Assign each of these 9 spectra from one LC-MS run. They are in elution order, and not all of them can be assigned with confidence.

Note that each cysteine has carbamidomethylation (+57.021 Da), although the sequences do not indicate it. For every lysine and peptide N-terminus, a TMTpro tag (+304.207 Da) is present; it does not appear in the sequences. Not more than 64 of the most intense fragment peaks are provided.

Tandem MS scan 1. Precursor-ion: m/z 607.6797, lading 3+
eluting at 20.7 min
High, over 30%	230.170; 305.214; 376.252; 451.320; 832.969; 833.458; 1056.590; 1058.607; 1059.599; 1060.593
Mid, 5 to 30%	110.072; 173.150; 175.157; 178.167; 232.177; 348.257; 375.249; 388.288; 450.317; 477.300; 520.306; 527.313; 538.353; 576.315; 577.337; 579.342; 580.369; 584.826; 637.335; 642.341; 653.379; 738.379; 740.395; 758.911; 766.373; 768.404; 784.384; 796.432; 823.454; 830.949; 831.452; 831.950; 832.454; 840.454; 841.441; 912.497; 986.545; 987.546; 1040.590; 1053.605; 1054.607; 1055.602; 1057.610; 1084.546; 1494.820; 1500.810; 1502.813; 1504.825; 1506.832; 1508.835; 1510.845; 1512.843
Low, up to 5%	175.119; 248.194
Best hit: KSNDDDSK
Confidence: 90%
Elemental formula: C58[13C]21H132N14[15N]6O27
Precursor mass error: +4.1 ppm
Cleavages seen: 4 of 7
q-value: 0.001
Residues whose order the peaks leave open: K1-D4
What each peak is:
- whole tag, 305.214
- y1+, 451.320
- b4++, 527.313
- y2+, 538.353
- b5-NH3++, 576.315
- b5++, 584.826
- b6++, 642.341
- y3+, 653.379
- y4+, 768.404

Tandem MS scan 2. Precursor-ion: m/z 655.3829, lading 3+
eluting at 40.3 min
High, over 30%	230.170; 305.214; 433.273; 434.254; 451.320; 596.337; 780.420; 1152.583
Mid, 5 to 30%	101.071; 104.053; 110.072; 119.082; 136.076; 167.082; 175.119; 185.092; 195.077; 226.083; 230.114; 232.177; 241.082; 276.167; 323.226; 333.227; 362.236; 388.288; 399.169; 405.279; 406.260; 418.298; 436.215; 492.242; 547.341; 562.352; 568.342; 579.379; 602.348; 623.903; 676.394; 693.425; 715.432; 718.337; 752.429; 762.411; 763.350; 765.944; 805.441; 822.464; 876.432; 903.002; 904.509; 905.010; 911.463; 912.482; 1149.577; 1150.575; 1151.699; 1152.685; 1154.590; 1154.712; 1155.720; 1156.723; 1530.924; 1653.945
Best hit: EPALVKPESETR
Confidence: 90%
Elemental formula: C74[13C]14H148N18[15N]4O27
Precursor mass error: +1.7 ppm
Cleavages seen: 7 of 11
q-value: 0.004
Residues whose order the peaks leave open: P2-A3, V5-K6, P7-E8, S9-E10
What each peak is:
- y1+, 175.119
- y2+, 276.167
- whole tag, 305.214
- a1+, 406.260
- b1+, 434.254
- y4+, 492.242
- b3+, 602.348
- b6++, 623.903
- b4+, 715.432
- y6+, 718.337
- y11++, 765.944

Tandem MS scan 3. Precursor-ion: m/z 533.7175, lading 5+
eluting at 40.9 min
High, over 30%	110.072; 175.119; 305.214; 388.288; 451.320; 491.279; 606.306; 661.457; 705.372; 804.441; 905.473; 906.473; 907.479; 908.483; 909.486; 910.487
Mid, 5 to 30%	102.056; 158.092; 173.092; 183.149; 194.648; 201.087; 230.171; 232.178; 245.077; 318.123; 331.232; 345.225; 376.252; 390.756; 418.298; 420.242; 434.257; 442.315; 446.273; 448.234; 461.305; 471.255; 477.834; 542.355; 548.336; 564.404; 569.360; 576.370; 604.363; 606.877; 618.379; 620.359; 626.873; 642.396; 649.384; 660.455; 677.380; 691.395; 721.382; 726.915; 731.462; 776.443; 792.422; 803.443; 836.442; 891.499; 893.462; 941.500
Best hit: EGITKDEAEEAKK
Confidence: 99%
Elemental formula: C92[13C]28H202N20[15N]8O37
Precursor mass error: +0.9 ppm
Cleavages seen: 11 of 12
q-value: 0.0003
Residues whose order the peaks leave open: T4-K5
What each peak is:
- imm. E, 102.056
- whole tag, 305.214
- b1+, 434.257
- y2++, 442.315
- y1+, 451.320
- y3++, 477.834
- b2+, 491.279
- y4++, 542.355
- b5++, 569.360
- a3+, 576.370
- b3+, 604.363
- y5++, 606.877
- b6++, 626.873
- y6++, 642.396
- int. TKD, 649.384
- int. KDE, 677.380
- b7++, 691.395
- b8++, 726.915
Further peaks fit a co-eluting peptide: GEDVVHPLK/3 at m/z 534.66, with y2+ 564.404, b3+ 606.306, y3+ 661.457, b4+ 705.372, b5+ 804.441, b6+ 941.500

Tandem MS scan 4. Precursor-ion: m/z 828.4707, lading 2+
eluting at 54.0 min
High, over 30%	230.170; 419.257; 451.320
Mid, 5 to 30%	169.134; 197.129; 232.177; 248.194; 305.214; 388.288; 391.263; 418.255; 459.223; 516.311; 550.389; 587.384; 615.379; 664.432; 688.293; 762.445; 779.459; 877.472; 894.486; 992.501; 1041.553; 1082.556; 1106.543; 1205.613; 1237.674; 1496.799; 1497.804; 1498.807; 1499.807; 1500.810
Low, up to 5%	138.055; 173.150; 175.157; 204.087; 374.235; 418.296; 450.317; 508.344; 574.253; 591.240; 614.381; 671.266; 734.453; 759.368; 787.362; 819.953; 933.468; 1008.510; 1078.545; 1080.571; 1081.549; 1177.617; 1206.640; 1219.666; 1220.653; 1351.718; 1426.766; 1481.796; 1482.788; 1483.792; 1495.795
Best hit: NPVFDDNVK
Confidence: 99%
Elemental formula: C62[13C]14H120N14[15N]4O22
Precursor mass error: +5.6 ppm
Cleavages seen: 8 of 8
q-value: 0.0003
Residues whose order the peaks leave open: none
What each peak is:
- int. PV-CO, 169.134
- int. PV, 197.129
- whole tag, 305.214
- a1+, 391.263
- b1+, 419.257
- y1+, 451.320
- int. PVFD, 459.223
- b2+, 516.311
- y2+, 550.389
- int. PVFDD, 574.253
- a3+, 587.384
- b3+, 615.379
- y3+, 664.432
- int. PVFDDN, 688.293
- a4+, 734.453
- b4+, 762.445
- y4+, 779.459
- p-NH3++, 819.953
- b5+, 877.472
- y5+, 894.486
- b6+, 992.501
- y6+, 1041.553
- a7+, 1078.545
- b7+, 1106.543
- a8+, 1177.617
- b8+, 1205.613
- y8-H2O+, 1219.666
- y8-NH3+, 1220.653
- y8+, 1237.674

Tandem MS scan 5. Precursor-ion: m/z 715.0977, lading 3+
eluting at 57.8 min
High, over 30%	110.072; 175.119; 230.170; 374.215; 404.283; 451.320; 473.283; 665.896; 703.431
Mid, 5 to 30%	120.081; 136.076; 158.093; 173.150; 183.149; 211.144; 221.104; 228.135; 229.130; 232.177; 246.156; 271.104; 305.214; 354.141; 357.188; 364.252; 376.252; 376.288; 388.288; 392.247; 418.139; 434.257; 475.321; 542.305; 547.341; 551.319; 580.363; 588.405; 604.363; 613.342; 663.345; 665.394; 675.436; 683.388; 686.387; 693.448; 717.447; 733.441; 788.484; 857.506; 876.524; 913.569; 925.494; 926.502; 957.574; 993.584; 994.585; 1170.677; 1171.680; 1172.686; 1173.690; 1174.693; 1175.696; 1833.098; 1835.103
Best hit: SPTEGLKELEK
Confidence: 90%
Elemental formula: C77[13C]21H166N16[15N]6O29
Precursor mass error: -0.2 ppm
Cleavages seen: 4 of 10
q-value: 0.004
Residues whose order the peaks leave open: P2-E8
What each peak is:
- whole tag, 305.214
- a1+, 364.252
- b1+, 392.247
- y1+, 451.320
- y2+, 580.363
- y3-H2O+, 675.436
- y3+, 693.448
- y10++, 876.524

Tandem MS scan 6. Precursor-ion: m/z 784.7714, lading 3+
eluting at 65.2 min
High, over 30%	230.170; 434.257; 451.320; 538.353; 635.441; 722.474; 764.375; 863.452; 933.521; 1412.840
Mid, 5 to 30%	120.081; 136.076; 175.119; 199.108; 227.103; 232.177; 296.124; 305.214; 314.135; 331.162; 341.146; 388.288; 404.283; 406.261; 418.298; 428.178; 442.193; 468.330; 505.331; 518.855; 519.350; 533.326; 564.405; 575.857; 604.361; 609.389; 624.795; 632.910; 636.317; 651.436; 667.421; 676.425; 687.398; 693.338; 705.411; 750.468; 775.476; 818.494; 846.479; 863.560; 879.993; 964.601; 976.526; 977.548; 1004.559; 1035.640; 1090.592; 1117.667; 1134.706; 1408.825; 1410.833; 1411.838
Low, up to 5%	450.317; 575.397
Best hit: SEDGAVLNPTDQVLASK
Confidence: 99%
Elemental formula: C89[13C]14H172N22[15N]4O35
Precursor mass error: +4.0 ppm
Cleavages seen: 8 of 16
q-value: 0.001
Residues whose order the peaks leave open: S1-D3, V6-L7, N8-V13
What each peak is:
- int. PTD-H2O, 296.124
- whole tag, 305.214
- int. PTD, 314.135
- int. NPTD, 428.178
- int. PTDQ, 442.193
- y1+, 451.320
- y2+, 538.353
- y3+, 609.389
- b3+, 636.317
- b4+, 693.338
- y4+, 722.474
- b5+, 764.375
- b7+, 976.526
Further peaks fit a co-eluting peptide: EVATLDALK/2 at m/z 784.48, with b2+ 533.326, y2+ 564.405, b3+ 604.361, y3+ 635.441, b4+ 705.411, y4+ 750.468, b5+ 818.494, b6+ 933.521, y6+ 964.601, b7+ 1004.559, y7+ 1035.640, y8+ 1134.706

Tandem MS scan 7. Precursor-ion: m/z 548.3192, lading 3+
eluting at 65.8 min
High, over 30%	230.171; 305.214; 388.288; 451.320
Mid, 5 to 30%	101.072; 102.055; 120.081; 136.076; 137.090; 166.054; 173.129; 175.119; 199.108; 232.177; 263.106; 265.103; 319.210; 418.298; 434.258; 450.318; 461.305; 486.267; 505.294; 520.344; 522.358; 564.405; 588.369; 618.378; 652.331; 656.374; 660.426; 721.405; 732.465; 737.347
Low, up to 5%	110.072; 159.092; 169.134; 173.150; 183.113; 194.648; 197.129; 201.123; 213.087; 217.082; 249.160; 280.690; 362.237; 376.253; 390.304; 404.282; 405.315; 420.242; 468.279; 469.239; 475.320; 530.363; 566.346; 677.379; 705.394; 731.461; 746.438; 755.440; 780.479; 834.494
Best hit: EALQAAVGLPVDR
Confidence: 90%
Elemental formula: C66[13C]7H124N18[15N]2O22
Precursor mass error: -1.0 ppm
Cleavages seen: 8 of 12
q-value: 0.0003
Residues whose order the peaks leave open: G8-L9, P10-D12
What each peak is:
- imm. Q, 101.072
- imm. E, 102.055
- y1+, 175.119
- whole tag, 305.214
- b1+, 434.258
- y4-NH3+, 469.239
- y4+, 486.267
- b2+, 505.294
- b3+, 618.378
- y6+, 656.374
- b4+, 746.438
- y7+, 755.440

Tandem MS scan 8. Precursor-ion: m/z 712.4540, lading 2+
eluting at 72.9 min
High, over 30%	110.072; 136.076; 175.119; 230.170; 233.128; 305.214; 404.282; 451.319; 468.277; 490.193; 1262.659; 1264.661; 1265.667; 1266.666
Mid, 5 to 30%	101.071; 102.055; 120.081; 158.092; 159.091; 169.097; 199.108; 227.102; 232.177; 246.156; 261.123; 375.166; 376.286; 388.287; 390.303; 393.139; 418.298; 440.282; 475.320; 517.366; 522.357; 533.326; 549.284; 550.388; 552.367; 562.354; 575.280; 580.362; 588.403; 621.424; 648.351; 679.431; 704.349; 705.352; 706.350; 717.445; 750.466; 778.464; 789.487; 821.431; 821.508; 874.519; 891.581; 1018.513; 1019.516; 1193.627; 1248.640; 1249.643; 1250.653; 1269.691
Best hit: VEELVVK
Confidence: 60%
What each peak is:
- imm. E, 102.055
- whole tag, 305.214
- a1+, 376.286
- b1+, 404.282
- y1+, 451.319
- b2+, 533.326
- y2+, 550.388
- b5+, 874.519
- y5+, 891.581

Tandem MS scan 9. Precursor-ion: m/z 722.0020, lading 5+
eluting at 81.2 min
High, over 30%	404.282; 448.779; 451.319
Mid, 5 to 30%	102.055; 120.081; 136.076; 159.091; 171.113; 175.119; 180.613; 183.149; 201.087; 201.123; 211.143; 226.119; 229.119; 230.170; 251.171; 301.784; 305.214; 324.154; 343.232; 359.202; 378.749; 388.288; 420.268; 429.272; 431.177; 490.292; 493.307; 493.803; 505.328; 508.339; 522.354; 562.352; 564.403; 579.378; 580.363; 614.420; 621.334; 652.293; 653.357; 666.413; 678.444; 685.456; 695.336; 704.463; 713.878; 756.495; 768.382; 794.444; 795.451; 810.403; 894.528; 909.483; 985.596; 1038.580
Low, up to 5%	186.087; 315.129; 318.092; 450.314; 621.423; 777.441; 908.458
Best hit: VPIAATGAISIENAEIAVLDSDIGSVESQK
Confidence: 90%
Elemental formula: C145[13C]14H267N35[15N]4O54
Precursor mass error: +1.1 ppm
Cleavages seen: 11 of 29
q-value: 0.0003
Residues whose order the peaks leave open: P2-I3, T6-A8, I9-I23, G24-S25
What each peak is:
- imm. E, 102.055
- whole tag, 305.214
- int. ENA, 315.129
- int. DSD, 318.092
- b1+, 404.282
- int. LDSD, 431.177
- y1+, 451.319
- y2-NH3+, 562.352
- y2+, 579.378
- b3+, 614.420
- y3+, 666.413
- b4+, 685.456
- b5+, 756.495
- y4-H2O+, 777.441
- y4+, 795.451
- y5+, 894.528
- b8+, 985.596
- y7+, 1038.580

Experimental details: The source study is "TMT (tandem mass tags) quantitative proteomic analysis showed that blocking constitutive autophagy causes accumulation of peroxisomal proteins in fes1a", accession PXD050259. The sample under study is from Arabidopsis thaliana. Nine-day-old seedlings were lysed in SDT buffer, digested with trypsin by FASP, and 100 µg peptides per sample were TMT-labelled. The pooled peptides were fractionated and analysed by LC-MS/MS on a Q Exactive HF. Experimental condition: material: seedlings; medium: MS solid medium. enzyme=trypsin. The measurements used Q Exactive HF as the mass spectrometer and HCD for fragmentation.